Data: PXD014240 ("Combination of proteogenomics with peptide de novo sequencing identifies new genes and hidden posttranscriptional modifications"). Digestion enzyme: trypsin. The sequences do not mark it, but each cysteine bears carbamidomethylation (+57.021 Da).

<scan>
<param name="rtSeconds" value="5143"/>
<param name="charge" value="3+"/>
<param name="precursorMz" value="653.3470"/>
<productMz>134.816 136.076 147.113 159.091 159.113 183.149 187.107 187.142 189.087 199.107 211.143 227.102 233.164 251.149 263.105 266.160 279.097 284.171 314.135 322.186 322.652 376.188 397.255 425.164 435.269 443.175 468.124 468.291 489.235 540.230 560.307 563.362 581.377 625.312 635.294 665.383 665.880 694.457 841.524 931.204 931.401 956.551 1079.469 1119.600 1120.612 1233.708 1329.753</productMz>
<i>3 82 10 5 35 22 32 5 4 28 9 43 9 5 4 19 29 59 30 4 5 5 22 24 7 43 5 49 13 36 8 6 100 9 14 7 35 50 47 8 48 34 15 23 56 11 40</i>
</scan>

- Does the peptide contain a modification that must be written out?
  No, none.

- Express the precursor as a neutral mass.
  First m/z − 1.00728, then × 3: 1957.019 Da.

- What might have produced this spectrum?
  VSPESEPIYDFIIALHK
Confidence: 99%
Next best: none found

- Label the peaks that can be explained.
  136.076 Imm-Y
147.113 y1
159.113 a2
183.149 PI-CO internal
187.107 b2
199.107 PE-CO internal
211.143 PI internal
227.102 PE internal
251.149 LH internal
266.160 y2-H2O
279.097 YD internal
284.171 y2
314.135 SPE internal
322.186 ALH internal
376.188 DFI internal
397.255 y3
435.269 IALH internal
443.175 PESE internal
468.291 y4
489.235 PIYD internal
540.230 PESEP internal
560.307 y9^2+
581.377 y5
665.383 y11^2+
694.457 y6
841.524 y7
956.551 y8
1329.753 y11

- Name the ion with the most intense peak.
  It is y5 at m/z 581.377: the last 5 residues (IALHK), charge 1+.